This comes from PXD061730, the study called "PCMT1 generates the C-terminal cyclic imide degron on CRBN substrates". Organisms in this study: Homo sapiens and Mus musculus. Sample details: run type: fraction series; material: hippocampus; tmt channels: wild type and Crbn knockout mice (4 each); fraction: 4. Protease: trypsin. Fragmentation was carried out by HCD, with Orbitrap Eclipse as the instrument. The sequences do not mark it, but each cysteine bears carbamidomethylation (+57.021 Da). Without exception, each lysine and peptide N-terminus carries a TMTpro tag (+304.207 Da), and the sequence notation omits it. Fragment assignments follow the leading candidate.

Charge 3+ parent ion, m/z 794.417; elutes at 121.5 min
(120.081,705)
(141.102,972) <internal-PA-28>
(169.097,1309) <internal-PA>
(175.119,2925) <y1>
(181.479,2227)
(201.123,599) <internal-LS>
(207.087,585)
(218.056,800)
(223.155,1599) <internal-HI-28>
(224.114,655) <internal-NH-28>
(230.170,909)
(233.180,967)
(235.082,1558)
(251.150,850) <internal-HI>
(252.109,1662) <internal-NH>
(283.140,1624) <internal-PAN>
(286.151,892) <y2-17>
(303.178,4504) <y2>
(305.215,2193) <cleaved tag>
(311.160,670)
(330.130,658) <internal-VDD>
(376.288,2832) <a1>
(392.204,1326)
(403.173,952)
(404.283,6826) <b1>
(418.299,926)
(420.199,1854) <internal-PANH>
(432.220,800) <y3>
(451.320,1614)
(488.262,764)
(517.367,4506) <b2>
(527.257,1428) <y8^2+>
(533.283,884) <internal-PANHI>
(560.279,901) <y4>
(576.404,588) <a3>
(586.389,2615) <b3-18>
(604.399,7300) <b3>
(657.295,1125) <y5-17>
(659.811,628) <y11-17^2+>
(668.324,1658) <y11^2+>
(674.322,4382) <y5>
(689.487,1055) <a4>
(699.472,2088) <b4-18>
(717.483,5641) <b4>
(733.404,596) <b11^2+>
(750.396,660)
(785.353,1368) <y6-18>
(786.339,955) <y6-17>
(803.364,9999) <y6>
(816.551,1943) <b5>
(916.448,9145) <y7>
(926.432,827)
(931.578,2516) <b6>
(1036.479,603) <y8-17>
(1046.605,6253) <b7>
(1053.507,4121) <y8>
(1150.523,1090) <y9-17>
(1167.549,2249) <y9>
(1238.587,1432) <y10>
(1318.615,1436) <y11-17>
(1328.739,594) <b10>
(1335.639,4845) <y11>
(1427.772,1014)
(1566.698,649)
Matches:
1. VLSLVDDPANHIENQEQR (near certain, 99%)
Mods: only the fixed ones | Formula: C95[13C]7H166N28[15N]2O35 | Matched intensity: 87% | Protein's organism: Mus musculus | Residues whose order the peaks leave open: none